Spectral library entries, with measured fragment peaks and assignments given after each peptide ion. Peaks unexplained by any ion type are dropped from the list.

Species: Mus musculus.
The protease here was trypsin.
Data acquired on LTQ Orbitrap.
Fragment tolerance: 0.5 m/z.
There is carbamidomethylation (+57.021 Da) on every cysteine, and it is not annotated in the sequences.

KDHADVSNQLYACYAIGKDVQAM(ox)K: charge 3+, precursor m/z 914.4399
567.4: 0.13 <b5>
592.4: 0.19 <y5>
666.4: 0.13 <b6>
833.8: 1.00 <b14^2 or y22^3>
868.7: 0.34 <b15^2>
872.0: 0.69 <y23^3>
892.6: 0.93 <y8>
1005.5: 0.14 <y9>
1038.8: 0.31 <y18^2>
1076.5: 0.16 <y10>
1124.9: 0.26 <b20^2>
1145.7: 0.16 <y20^2>
1249.6: 0.14 <y22^2>
Match confidence: very strong, 99%